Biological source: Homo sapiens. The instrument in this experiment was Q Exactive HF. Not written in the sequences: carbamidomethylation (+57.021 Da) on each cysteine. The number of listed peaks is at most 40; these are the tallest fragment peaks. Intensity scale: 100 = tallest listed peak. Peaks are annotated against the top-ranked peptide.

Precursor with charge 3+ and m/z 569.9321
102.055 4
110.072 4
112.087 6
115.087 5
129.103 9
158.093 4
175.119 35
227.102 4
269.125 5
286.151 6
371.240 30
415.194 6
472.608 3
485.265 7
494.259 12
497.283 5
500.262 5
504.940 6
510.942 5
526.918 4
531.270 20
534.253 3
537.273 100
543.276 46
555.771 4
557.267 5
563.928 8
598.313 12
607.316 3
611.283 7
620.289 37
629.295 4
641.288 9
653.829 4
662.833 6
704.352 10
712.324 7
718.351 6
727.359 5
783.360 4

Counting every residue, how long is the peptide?
Its length is 15 residues.

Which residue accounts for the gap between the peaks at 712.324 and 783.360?
Between the peaks lies a gap of 71.036, matching alanine (A), for which the residue mass is 71.037.

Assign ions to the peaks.
a1+ (102.055); R-NH3 immonium (112.087); y1-NH3+ (158.093); y1+ (175.119); EP internal (227.102); b2-NH3+ (269.125); b2+ (286.151); y3+ (371.240); b3+ (415.194); y10-H3PO4++ (485.265); y5-H3PO4+ (497.283); y14+++ (526.918); y10++ (534.253); parent-H3PO4+++ (537.273); b10++ (557.267); parent-H2O+++ (563.928); y12-H3PO4++ (598.313); b12-H3PO4++ (620.289); b5+ (641.288); y13-H3PO4++ (662.833); b6+ (712.324); b14-H3PO4++ (718.351); b7+ (783.360)

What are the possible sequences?
* EREPEAASSRGS[Phospho]PVR (0.98)